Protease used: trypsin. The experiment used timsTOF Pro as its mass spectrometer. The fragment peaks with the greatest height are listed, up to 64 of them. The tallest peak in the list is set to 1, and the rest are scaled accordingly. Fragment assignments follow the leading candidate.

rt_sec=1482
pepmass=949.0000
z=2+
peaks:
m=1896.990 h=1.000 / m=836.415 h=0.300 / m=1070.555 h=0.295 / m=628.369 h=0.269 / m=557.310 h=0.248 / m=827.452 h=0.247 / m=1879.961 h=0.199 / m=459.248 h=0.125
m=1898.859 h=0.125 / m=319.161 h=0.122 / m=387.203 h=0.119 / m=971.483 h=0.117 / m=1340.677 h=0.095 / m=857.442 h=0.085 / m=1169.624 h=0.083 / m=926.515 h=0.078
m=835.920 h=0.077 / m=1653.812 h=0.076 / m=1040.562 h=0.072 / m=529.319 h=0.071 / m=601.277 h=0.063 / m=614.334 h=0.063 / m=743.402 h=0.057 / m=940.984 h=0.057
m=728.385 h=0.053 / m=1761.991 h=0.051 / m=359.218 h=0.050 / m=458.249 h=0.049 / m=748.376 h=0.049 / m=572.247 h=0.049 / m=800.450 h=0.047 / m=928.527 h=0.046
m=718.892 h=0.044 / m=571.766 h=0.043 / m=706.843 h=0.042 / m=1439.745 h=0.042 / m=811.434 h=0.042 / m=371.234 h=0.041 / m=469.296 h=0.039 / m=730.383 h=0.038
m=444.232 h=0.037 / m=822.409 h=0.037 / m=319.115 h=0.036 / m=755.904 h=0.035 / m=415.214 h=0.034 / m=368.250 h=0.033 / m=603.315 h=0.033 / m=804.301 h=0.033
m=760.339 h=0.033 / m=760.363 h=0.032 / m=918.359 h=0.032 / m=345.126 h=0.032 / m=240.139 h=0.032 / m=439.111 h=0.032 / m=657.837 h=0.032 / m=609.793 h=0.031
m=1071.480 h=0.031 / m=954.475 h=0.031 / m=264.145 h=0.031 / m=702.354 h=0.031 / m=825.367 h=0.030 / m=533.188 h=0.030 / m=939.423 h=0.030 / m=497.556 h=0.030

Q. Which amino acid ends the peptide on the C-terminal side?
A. Lysine [K].

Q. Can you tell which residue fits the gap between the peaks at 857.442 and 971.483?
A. Gap 114.041: asparagine (N), residue mass 114.043.

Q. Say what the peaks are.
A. 319.161 y3 +GDK; 628.369 y6 +PIV; 743.402 y7 +D; 857.442 y8 +N; 971.483 y9 +N; 1070.555 y10 +V; 1169.624 y11 +V; 1340.677 y13 +GN; 1439.745 y14 +V; 755.904 y15^2+ +A; 835.920 y16^2+ +C[Carbamidomethyl]; 387.203 b3 +LIC[Carbamidomethyl]; 458.249 b4 +A; 557.310 b5 +V; 614.334 b6 +G; 728.385 b7 +N; 827.452 b8 +V; 926.515 b9 +V; 1040.562 b10 +N; 954.475 y9-17; 1653.812 y16-17; 359.218 a3; 529.319 a5; 1896.990 prec; 444.232 int. IC[Carbamidomethyl]AV

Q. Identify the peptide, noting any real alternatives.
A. LIC[Carbamidomethyl]AVGNVVNNDPIVGDK
Confidence: 99%